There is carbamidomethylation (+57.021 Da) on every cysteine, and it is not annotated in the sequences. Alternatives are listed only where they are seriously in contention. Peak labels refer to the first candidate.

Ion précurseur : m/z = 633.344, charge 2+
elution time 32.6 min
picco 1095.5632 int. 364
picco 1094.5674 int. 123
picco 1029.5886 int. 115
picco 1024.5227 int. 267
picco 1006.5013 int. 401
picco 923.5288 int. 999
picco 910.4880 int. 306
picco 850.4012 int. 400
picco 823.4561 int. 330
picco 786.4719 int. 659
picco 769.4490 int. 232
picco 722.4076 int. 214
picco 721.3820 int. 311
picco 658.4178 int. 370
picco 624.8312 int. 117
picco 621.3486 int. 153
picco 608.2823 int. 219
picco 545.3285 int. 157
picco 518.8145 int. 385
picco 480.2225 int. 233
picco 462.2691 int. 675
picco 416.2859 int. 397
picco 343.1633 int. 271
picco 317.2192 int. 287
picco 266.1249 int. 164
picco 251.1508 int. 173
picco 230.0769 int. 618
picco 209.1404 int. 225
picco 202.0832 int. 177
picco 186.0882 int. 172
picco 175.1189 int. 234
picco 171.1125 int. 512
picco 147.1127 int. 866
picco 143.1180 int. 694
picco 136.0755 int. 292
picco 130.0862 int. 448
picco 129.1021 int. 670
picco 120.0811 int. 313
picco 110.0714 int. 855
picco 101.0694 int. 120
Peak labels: 147.1127 y1 +K, 317.2192 y3 +GI, 416.2859 y4 +V, 545.3285 y5 +E, 658.4178 y6 +L, 786.4719 y7 +Q, 923.5288 y8 +H, 462.2691 y8²⁺, 518.8145 y9²⁺ +I, 230.0769 b2 +ND, 343.1633 b3 +I, 480.2225 b4 +H, 608.2823 b5 +Q, 850.4012 b7 +LE, 1006.5013 b9 +VG, 129.1021 y1-H2O, 130.0862 y1-NH3, 769.4490 y7-NH3, 202.0832 a2, 624.8312 precursor-NH3²⁺, 143.1180 int(GI-CO), 171.1125 int(GI), 251.1508 int(IH), 266.1249 int(HQ), 101.0694 imm. Q, 110.0714 imm. H
Proposed peptides:
- NDIHQLEVGIK 99%
Explained intensity: 76%
Cleavages seen: 9 of 10
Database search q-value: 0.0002
Source protein: Pyruvate carboxylase (SMACR_05967, A0A8S8ZUM7)
Position in protein: 654-664
Precursor neutral mass: 1264.673 Da
Specificity: one end was not made by the enzyme
Order taken from the database: N1-D2

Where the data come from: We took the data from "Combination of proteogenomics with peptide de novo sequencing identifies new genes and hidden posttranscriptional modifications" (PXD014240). The sample was obtained from Sordaria macrospora. Experimental condition: strain: R19027 (wild type); genotype: wild type; genome: PRJNA391581; material: mycelium; time: 7 days; medium: BMM liquid medium; method: trypsin digestion, pH 8. Protease: trypsin.